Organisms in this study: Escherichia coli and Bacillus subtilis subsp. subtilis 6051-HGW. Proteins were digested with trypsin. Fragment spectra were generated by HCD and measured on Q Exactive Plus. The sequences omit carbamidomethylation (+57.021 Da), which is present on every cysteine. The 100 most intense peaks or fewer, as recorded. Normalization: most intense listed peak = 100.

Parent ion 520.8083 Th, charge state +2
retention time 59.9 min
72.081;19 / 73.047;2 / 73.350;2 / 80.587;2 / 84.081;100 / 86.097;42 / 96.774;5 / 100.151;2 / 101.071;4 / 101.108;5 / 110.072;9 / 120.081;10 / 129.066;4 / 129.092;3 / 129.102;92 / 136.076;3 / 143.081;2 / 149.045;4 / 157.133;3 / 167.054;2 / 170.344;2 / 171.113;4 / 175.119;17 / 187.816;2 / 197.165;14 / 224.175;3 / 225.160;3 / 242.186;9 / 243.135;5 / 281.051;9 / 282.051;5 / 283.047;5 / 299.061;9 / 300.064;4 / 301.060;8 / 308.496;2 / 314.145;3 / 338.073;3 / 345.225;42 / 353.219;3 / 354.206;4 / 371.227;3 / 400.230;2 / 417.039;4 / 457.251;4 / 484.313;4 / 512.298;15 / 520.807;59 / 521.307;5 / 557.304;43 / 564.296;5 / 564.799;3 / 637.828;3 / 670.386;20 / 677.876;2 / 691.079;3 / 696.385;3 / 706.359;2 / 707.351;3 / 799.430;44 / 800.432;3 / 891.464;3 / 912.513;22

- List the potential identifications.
  KLELPDGIR
Estimated probability: 0.99
Other contenders: -

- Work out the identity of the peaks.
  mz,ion
84.081,imm K-NH3
86.097,imm L/I
101.108,a1
171.113,internal GI
175.119,y1
224.175,b2-H2O
225.160,b2-NH3
242.186,b2
243.135,internal LE
345.225,y3
353.219,b3-H2O
354.206,b3-NH3
371.227,b3
484.313,b4
512.298,precursor-NH3 2+
520.807,precursor 2+
521.307,precursor 2+ M+1
557.304,y5
670.386,y6
696.385,b6
799.430,y7
800.432,y7 M+1
912.513,y8

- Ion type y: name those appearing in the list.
  y1, y3, y5, y6, y7 and y8.

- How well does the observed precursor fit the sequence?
  The error is -0.5 ppm relative to the theoretical m/z of 520.8086.

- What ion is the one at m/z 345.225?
  It is y3 at m/z 345.225: the last 3 residues (GIR), charge 1+.

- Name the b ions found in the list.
  b2, b3, b4 and b6.